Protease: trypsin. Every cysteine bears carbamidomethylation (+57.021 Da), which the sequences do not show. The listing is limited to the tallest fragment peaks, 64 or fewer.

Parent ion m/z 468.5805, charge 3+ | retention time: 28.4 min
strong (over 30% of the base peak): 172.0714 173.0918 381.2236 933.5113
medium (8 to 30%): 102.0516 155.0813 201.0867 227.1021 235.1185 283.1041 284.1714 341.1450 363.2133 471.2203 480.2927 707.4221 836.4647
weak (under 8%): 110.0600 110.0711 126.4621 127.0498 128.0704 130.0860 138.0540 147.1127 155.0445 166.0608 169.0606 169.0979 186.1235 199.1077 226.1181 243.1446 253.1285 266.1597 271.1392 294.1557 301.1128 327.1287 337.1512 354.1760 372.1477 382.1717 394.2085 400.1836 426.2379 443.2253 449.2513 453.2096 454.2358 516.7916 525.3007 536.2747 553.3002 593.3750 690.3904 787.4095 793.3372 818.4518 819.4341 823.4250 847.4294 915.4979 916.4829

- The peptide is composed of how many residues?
  Number of residues: 13.

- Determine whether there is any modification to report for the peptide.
  No, none to report.

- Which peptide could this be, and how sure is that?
  - AEGNVPENLVPHK, probability 0.99

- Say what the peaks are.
  933.5113  y8
381.2236  y3
173.0918  a2
172.0714  int(GN)
235.1185  int(PH)
201.0867  b2
707.4221  y6
363.2133  y3-H2O
341.1450  int(PEN)
284.1714  y2
283.1041  int(EGN-H2O)
480.2927  y4
227.1021  int(PE)
836.4647  y7
471.2203  b5
553.3002  int(PENLV)
915.4979  y8-H2O
199.1077  int(PE-CO)
301.1128  int(EGN)
271.1392  int(GNV)
266.1597  y2-H2O
593.3750  y5
147.1127  y1
516.7916  y9²⁺
916.4829  y8-NH3
110.0711  imm H
372.1477  b4
443.2253  a5
130.0860  y1-NH3
818.4518  y7-H2O
690.3904  y6-NH3
400.1836  int(EGNV)
819.4341  y7-NH3
793.3372  b8-H2O
453.2096  b5-H2O

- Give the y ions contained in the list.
  y1, y2, y3, y4, y5, y6, y7, y8 and y9.

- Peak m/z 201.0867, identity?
  The peak at m/z 201.0867 belongs to b2, i.e. the first 2 residues (AE), charge 1+.